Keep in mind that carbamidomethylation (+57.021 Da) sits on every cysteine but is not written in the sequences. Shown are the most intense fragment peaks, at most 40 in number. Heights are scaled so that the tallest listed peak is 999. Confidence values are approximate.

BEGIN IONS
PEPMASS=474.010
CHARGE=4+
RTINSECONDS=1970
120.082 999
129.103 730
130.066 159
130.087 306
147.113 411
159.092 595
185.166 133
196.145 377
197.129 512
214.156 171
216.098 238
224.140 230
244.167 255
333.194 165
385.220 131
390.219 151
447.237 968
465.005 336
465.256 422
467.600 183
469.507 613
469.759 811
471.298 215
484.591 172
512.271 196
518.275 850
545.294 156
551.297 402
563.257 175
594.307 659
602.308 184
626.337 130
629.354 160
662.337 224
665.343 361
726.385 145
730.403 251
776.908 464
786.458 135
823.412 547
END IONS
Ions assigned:
y1 +K 147.11
y2 +W 333.19
y3 +G 390.22
y4 +G 447.24
y5 +F 594.31
y6 +A 665.34
y8 +GT 823.41
y13(2+) 726.39
y13(3+) 484.59
y14(2+) +T 776.91
y14(3+) 518.28
y15(3+) +V 551.30
y1-H2O 129.10
y1-NH3 130.09
b2-H2O 224.14
a2 214.16
precursor-H2O(4+) 469.51
precursor-NH3(4+) 469.76
immonium F 120.08
immonium W 159.09
Match: QLVTGRTWKGTAFGGWK (99%)
Modifications: none; Elemental formula: C88H133N25O22; Calculated mass: 1892.0057 Da; Explained intensity: 68%; Protein: Alcohol dehydrogenase class-3 (ADH5, P11766); Organism: Homo sapiens; Neutral mass: 1892.011 Da

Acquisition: The material is from Homo sapiens. For these spectra the fragmentation method was HCD.